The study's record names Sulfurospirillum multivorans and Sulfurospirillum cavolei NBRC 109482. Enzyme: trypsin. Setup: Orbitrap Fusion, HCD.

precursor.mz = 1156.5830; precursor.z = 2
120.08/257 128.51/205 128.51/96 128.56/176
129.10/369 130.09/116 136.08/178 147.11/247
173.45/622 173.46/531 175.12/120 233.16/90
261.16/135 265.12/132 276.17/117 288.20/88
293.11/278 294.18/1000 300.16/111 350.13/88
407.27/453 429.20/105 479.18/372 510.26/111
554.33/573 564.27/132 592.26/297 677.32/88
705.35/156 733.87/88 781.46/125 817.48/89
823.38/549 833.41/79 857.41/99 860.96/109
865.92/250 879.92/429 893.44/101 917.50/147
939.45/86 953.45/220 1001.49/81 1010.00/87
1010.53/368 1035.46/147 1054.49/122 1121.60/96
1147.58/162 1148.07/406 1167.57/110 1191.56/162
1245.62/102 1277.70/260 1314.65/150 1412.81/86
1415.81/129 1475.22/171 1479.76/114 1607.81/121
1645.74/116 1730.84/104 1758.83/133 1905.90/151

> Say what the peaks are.
147.11 → y1
294.18 → y2
407.27 → y3
554.33 → y4
781.46 → y6
1121.60 → y9
1277.70 → y10
1479.76 → y12
1607.81 → y13
860.96 → y14++
917.50 → y15++
1010.53 → y17++
293.11 → b2
350.13 → b3
479.18 → b4
592.26 → b5
705.35 → b6
833.41 → b7
1035.46 → b9
1191.56 → b10
1645.74 → b14
823.38 → b14++
1758.83 → b15
879.92 → b15++
1905.90 → b16
953.45 → b16++
1010.00 → b17++
129.10 → y1-H2O
130.09 → y1-NH3
276.17 → y2-H2O
1001.49 → b17-NH3++
265.12 → a2
564.27 → a5
1730.84 → a15
1147.58 → precursor-H2O++
1148.07 → precursor-NH3++
233.16 → int. IF-CO
261.16 → int. IF
300.16 → int. GEI
429.20 → int. EGEI
120.08 → imm(F)
136.08 → imm(Y)

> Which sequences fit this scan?
YEGEIIQSDRPNENIFLFK
Confidence in the match: firm
Not ruled out: n/a

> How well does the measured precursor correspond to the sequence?
Compared with the calculated m/z (1156.5815), the error amounts to +1.3 ppm.

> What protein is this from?
Lactaldehyde dehydrogenase (aldA, A0AA86ALK8, Sulfurospirillum multivorans), residues 132 to 150.

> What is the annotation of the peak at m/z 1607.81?
m/z 1607.81 corresponds to y13, i.e. the last 13 residues (QSDRPNENIFLFK), charge 1+.

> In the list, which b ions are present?
b2, b3, b4, b5, b6, b7, b9, b10, b14, b15, b16 and b17.